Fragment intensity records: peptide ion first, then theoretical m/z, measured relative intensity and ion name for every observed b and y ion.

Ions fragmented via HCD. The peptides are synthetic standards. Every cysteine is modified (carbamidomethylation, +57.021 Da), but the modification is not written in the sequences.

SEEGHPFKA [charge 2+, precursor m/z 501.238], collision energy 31
217.0819 84 b2+
218.1499 46 y2+
346.1245 6 b3+
365.2183 12 y3+
462.2711 100 y4+
540.2049 24 b5+
637.2576 9 b6+
656.3515 37 y6+
784.3260 18 b7+
785.3940 69 y7+
914.4366 9 y8+

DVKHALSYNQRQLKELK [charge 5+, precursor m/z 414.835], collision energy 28
147.1128 29 y1+
215.1026 11 b2+
240.6319 23 b4++
260.1969 34 y2+
276.1505 9 b5++
332.6925 9 b6++
376.2085 9 b7++
386.2314 6 y9+++
389.2395 14 y3+
438.2301 6 b11+++
440.5858 11 y10+++
457.7402 6 b8++
469.5965 100 y11+++
480.2565 23 b4+
480.9163 14 b12+++
507.2912 31 y12+++
517.3344 9 y4+
521.8220 9 y8++
530.9703 11 y13+++
551.2936 20 b5+
561.3093 3 b14+++
576.6566 49 y14+++
578.8435 26 y9++
619.3549 6 y15+++
652.3777 3 y16+++
660.3751 26 y10++
703.8912 60 y11++
720.8707 9 b12++
760.4332 6 y12++
795.9517 6 y13++

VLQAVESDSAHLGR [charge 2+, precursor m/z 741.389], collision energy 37
175.1190 12 y1+
213.1598 26 b2+
232.1404 16 y2+
341.2183 37 b3+
345.2245 16 y3+
412.2554 23 b4+
482.2834 11 y4+
486.2307 3 y9++
535.7649 3 y10++
553.3205 9 y5+
640.3525 63 y6+
755.3795 15 y7+
842.4115 63 y8+
971.4541 100 y9+
1000.4946 5 b10+
1070.5225 69 y10+
1141.5596 75 y11+
1269.6182 21 y12+

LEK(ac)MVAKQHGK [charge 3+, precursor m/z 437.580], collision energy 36
147.1128 13 y1+
204.1343 55 y2+
243.1339 15 b2+
299.1770 3 y5++
334.6956 11 y6++
341.1932 100 y3+
384.2298 10 y7++
413.2395 42 b3+
449.7500 17 y8++
469.2518 35 y4+
534.8028 33 y9++
544.2800 5 b4+
597.3467 41 y5+
599.3240 13 y10++
668.3839 93 y6+
767.4523 62 y7+
898.4927 53 y8+

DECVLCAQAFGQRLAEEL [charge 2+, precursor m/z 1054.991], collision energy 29
132.1019 9 y1+
245.0768 15 b2+
261.1445 5 y2+
390.1871 3 y3+
405.1075 100 b3+
461.2242 3 y4+
504.1759 67 b4+
574.3083 3 y5+
617.2599 30 b5+
730.4094 26 y6+
768.3401 4 b13++
777.2906 13 b6+
848.3277 12 b7+
858.4680 10 y7+
915.4894 70 y8+
924.9220 2 b16++
976.3863 7 b8+
989.4433 1 b17++
1047.4233 15 b9+
1062.5579 56 y9+
1133.5950 53 y10+
1194.4918 2 b10+
1261.6536 34 y11+
1332.6907 33 y12+
1492.7213 18 y13+
1535.6730 2 b13+
1605.8053 3 y14+

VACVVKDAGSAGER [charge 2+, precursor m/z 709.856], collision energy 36
171.1128 11 b2+
175.1190 18 y1+
331.1435 100 b3+
361.1830 3 y3+
430.2119 23 b4+
432.2201 4 y4+
445.7200 10 y9++
495.2542 7 y10++
519.2521 4 y5+
529.2803 3 b5+
544.7884 3 y11++
576.2736 19 y6+
624.8037 21 y12++
647.3107 76 y7+
660.3223 16 y13++
762.3376 77 y8+
772.4022 4 b7+
890.4326 88 y9+
989.5010 79 y10+
1088.5695 23 y11+
1248.6001 10 y12+

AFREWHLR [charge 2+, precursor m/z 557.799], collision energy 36
175.1190 100 y1+
219.1128 10 b2+
288.2030 20 y2+
375.2139 14 b3+
414.2010 42 b6++
425.2619 22 y3+
448.7461 6 y6++
470.7430 6 b7++
504.2565 15 b4+
522.2803 7 y7++
611.3412 40 y4+
690.3358 15 b5+
740.3839 50 y5+
827.3947 55 b6+
940.4788 18 b7+

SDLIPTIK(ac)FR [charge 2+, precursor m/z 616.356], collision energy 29
203.0663 4 b2+
316.1503 47 b3+
402.2423 21 y6++
429.2344 5 b4+
458.7844 1 y7++
492.2929 2 y3+
605.3770 2 y4+
706.4246 3 y5+
803.4774 100 y6+
916.5615 3 y7+

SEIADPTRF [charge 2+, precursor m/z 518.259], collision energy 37
217.0819 41 b2+
260.6476 1 y4++
322.1874 1 y2+
330.1660 5 b3+
423.2350 2 y3+
520.2878 100 y4+
635.3148 12 y5+
706.3519 24 y6+
819.4359 14 y7+

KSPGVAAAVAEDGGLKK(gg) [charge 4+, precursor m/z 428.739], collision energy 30
157.0972 6 b3++
216.1343 13 b2+
235.1421 3 b5++
261.1557 23 y1+
270.6606 17 b6++
280.1818 5 y4++
306.1792 18 b7++
311.1663 3 y8+++
313.1870 11 b3+
341.6978 6 b8++
366.2060 4 y6++
370.2085 23 b4+
389.2507 40 y2+
430.7272 7 y7++
466.2458 30 y8++
467.2562 19 y14+++
469.2769 59 b5+
502.3347 21 y3+
515.7800 6 y9++
540.3140 83 b6+
559.3562 30 y4+
586.8171 3 y11++
611.3511 80 b7+
616.3777 54 y5+
682.3882 73 b8+
731.4046 100 y6+
781.4567 7 b9+
860.4472 41 y7+
931.4843 51 y8+

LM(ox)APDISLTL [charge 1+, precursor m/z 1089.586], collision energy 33
233.1496 11 y2+
261.1267 99 b2+
332.1638 100 b3+
346.2336 2 y3+
433.2657 2 y4+
544.2436 59 b5+
546.3497 2 y5+
657.3276 33 b6+
744.3597 16 b7+
758.4294 28 y7+
829.4666 16 y8+
857.4437 5 b8+
958.4914 2 b9+